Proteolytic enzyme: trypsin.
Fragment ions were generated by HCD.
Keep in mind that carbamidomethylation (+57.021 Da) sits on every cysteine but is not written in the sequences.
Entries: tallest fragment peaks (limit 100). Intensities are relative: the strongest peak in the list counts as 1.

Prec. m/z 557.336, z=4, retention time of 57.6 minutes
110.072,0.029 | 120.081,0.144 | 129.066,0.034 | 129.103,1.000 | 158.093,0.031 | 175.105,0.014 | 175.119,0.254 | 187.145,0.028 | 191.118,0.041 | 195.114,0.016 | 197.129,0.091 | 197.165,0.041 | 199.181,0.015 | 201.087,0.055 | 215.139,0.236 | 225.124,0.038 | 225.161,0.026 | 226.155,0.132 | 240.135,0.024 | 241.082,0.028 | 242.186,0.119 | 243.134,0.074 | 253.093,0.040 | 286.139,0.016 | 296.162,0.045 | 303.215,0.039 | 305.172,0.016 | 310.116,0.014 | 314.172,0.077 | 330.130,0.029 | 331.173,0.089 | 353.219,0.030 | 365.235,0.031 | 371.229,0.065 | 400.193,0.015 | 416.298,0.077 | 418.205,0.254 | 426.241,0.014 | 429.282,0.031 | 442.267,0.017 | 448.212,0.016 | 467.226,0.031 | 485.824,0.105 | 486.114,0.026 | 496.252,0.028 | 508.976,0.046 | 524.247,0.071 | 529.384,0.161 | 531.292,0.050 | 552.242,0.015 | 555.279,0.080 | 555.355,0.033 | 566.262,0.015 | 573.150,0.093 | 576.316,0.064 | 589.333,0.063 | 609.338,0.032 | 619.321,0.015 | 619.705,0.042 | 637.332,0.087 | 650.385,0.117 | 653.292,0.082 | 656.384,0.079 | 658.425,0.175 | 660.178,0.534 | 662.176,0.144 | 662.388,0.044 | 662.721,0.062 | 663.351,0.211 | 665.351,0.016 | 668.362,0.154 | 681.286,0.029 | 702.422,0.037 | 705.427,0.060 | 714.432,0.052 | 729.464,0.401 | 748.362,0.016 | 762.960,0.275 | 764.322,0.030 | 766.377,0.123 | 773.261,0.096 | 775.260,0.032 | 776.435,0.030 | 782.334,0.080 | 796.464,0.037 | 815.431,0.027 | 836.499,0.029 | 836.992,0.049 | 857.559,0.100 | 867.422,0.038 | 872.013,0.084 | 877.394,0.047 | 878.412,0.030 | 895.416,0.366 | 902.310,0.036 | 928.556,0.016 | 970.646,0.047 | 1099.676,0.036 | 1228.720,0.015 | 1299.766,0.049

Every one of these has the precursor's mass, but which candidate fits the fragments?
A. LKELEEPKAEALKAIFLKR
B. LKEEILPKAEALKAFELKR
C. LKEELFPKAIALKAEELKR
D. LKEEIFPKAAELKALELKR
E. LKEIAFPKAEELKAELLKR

Answer: E, LKEIAFPKAEELKAELLKR.

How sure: 0.99
Peaks accounted for: {"y(6)": 729.464, "y(13)^2": 762.960, "y(1)": 175.119, "y(5)": 658.425, "y(4)": 529.384, "internal-PKAEEL": 668.362, "imm(F)": 120.081, "b(2)": 242.186, "y(11)^2": 650.385, "y(8)^2": 485.824, "y(7)": 857.559, "y(15)^2": 872.013, "internal-PKAEE": 555.279, "internal-EIA": 314.172, "y(3)": 416.298, "b(3)": 371.229, "y(17)^3 M+1": 662.721, "y(12)-H2O^2": 705.427, "y(12)^2": 714.432, "y(11)": 1299.766, "y(8)": 970.646, "y(13)^3": 508.976, "internal-EIA-H2O": 296.162, "y(17)^3": 662.388, "y(2)": 303.215, "b(6)": 702.422, "y(9)": 1099.676, "b(5)": 555.355, "y(6)^2": 365.235, "y(7)^2": 429.282, "y(1)-NH3": 158.093, "b(3)-H2O": 353.219, "internal-AEE": 330.130, "y(14)^2": 836.499, "b(2)-NH3": 225.161, "internal-KEIA": 442.267, "y(16)^2": 928.556, "y(10)": 1228.720}